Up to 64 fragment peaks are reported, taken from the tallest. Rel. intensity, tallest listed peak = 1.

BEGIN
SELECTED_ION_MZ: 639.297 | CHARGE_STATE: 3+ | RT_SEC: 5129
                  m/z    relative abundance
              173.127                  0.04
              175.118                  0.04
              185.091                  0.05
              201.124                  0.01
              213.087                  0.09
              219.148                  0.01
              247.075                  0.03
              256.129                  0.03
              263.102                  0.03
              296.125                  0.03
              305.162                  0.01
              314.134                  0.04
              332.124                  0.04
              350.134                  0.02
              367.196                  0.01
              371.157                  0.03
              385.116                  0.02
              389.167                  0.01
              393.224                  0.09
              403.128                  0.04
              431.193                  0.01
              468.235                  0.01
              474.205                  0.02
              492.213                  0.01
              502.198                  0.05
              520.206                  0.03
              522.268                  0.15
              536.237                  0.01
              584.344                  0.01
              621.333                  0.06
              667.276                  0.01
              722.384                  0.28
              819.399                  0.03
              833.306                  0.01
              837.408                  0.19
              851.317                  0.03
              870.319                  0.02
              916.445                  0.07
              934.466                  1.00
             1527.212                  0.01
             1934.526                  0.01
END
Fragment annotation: 173.127 is int(SI-CO); 175.118 is y1; 185.091 is int(PD-CO); 201.124 is int(SI); 213.087 is int(PD); 247.075 is b2; 263.102 is int(FD); 296.125 is int(PDT-H2O); 305.162 is y2-NH3; 314.134 is int(PDT); 332.124 is int(FDS-H2O); 350.134 is int(FDS); 389.167 is int(DSSV); 393.224 is y3; 403.128 is b4-H2O; 492.213 is a5; 502.198 is b5-H2O; 520.206 is b5; 522.268 is y4; 621.333 is y5; 667.276 is b6; 722.384 is y6; 819.399 is y7-H2O; 837.408 is y7; 851.317 is b8-H2O; 916.445 is y8-H2O; 934.466 is y8
Top candidate: MDSSVFDSIPDTVEAFR (near certain, 99%)
Calculated mass: 1914.8669 Da
Share of listed intensity explained: 92%
Species: Sordaria macrospora

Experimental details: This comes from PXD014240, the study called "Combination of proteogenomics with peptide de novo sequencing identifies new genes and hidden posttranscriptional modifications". Sample source (organism): Sordaria macrospora. The sample: strain: R19027 (wild type); genotype: wild type; genome: PRJNA391581; material: mycelium; time: 7 days; medium: BMM liquid medium; method: trypsin digestion, pH 8. Digestion protease: trypsin.